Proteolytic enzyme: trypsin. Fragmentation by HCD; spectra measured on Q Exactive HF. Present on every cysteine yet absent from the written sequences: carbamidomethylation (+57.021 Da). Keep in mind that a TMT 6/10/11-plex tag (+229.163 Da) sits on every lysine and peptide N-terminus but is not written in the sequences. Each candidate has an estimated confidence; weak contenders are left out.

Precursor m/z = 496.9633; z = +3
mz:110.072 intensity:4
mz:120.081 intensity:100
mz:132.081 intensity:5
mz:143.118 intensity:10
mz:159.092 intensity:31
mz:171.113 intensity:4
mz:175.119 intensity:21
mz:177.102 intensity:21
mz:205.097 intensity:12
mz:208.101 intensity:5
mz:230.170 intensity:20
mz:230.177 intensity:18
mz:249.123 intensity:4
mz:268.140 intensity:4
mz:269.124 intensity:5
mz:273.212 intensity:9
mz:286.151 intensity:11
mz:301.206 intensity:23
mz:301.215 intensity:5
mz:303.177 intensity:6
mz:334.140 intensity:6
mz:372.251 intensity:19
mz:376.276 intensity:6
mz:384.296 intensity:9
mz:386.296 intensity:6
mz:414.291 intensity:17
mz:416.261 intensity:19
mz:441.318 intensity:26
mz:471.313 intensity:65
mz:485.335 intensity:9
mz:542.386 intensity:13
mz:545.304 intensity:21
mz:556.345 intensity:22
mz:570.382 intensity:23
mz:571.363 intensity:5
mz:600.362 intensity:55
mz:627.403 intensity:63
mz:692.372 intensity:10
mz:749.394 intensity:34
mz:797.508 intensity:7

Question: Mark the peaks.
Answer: imm. F at 120.081 | internal IG-CO at 143.118 | internal IG at 171.113 | y_1 at 175.119 | internal GF-CO at 177.102 | internal GF at 205.097 | intact tag at 230.170 | a_1 at 273.212 | y_2-NH3 at 286.151 | b_1 at 301.206 | y_2 at 303.177 | internal GFE at 334.140 | a_2 at 386.296 | b_2 at 414.291 | y_3 at 416.261 | b_3 at 471.313 | a_4 at 542.386 | y_4 at 545.304 | b_4 at 570.382 | b_5 at 627.403 | y_5 at 692.372 | y_6 at 749.394 | b_7 at 797.508

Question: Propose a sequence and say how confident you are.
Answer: AIGVGLGFELQR (very high)

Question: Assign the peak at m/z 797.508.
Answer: The signal at m/z 797.508 corresponds to b_7, namely the first 7 residues (AIGVGLG), charge 1+.

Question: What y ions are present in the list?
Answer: y1, y2, y3, y4, y5 and y6.

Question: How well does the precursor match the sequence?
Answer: +1.2 ppm, based on a calculated m/z of 496.9627.